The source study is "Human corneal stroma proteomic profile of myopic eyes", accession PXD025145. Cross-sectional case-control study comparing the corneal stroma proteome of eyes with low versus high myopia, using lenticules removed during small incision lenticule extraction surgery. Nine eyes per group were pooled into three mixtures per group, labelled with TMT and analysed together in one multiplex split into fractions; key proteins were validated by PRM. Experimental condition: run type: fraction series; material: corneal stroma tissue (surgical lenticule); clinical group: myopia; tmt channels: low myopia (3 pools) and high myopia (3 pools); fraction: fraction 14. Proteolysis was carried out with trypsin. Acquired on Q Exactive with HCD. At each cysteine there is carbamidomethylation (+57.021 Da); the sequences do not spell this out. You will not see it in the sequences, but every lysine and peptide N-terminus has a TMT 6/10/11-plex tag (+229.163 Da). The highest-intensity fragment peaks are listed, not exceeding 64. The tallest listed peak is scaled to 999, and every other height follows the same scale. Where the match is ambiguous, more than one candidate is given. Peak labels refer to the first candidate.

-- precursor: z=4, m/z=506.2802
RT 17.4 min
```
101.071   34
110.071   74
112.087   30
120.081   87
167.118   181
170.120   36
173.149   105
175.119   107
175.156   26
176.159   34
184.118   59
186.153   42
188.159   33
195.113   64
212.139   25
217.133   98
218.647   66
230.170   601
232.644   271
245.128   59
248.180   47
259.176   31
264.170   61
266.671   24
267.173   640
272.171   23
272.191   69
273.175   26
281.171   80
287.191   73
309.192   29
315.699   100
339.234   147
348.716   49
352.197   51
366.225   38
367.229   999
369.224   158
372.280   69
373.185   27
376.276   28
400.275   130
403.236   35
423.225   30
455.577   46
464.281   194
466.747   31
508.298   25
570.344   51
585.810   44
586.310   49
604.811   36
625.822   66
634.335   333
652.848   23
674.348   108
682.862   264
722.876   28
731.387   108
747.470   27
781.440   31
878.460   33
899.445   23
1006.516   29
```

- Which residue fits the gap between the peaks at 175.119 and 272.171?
  They sit 97.052 apart, and that matches proline (P) (residue mass 97.053).

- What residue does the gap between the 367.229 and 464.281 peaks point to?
  Measured gap 97.052 versus residue mass 97.053: a match to proline (P).

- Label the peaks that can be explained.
  - 101.07: Q immonium
- 110.07: H immonium
- 112.09: R-NH3 immonium
- 120.08: F immonium
- 167.12: int(PP-CO)
- 175.12: y1
- 184.12: b1++
- 195.11: int(PP)
- 217.13: int(PF-CO)
- 230.17: tag ion
- 232.64: b2++
- 245.13: int(PF)
- 272.17: y2
- 281.17: b3++
- 339.23: a1
- 352.20: y3-NH3
- 367.23: b1
- 369.22: y3
- 373.19: int(PFQ)
- 423.23: y10+++
- 455.58: y11+++
- 464.28: b2
- 508.30: y4-NH3
- 585.81: y9++
- 586.31: y9++ isotope
- 625.82: y10-NH3++
- 634.34: y10++
- 674.35: y11-NH3++
- 682.86: y11++
- 722.88: y12-NH3++
- 731.39: y12++
- 781.44: y6
- 878.46: y7-NH3
- 1006.52: y8-NH3

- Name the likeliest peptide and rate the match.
  1) HPPPPPFQNQQRPPR (almost certain, 99%)

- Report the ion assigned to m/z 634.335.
  That's y10++ at m/z 634.335, in other words the last 10 residues (PFQNQQRPPR), charge 2+.

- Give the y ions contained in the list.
  y1, y2, y3, y6, y9, y10, y11 and y12.

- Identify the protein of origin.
  Proline-rich protein 4 (PRR4, Q16378), residues 82 to 96.